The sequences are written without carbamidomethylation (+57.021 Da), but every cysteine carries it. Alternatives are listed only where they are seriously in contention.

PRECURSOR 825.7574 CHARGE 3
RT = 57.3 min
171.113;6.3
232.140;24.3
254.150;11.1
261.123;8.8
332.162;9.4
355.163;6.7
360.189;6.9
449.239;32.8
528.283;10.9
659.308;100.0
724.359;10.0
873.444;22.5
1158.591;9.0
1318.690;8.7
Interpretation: AVTYPAADGAQIPAYLTLPAGSDGR (0.60)
Observed mass: 2474.250 Da
Annotated peaks:
171.113;6.3 <b2>
232.140;24.3 <y2>
254.150;11.1 <b3-H2O>
261.123;8.8 <int. YP>
332.162;9.4 <int. YPA>
355.163;6.7 <int. PAAD>
360.189;6.9 <n/a>
449.239;32.8 <int. AYLT>
528.283;10.9 <n/a>
659.308;100.0 <y7>
724.359;10.0 <n/a>
873.444;22.5 <y9>
1158.591;9.0 <b12>
1318.690;8.7 <n/a>

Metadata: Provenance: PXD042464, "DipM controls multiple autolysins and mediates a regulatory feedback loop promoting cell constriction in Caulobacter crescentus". Sample source (organism): Caulobacter vibrioides. Formaldehyde-crosslinked cells grown in M2G with xylose were lysed (French press, Triton X-100), anti-FLAG magnetic bead pull-down, on-bead trypsin digestion, C18 cleanup, LC-MS/MS on Q Exactive Plus. The sample: strain: NA1000 derivative; material: cells; extract: anti-FLAG co-immunoprecipitation after formaldehyde crosslinking. The proteins had been digested by trypsin. Which instrument and fragmentation? Q Exactive Plus and HCD.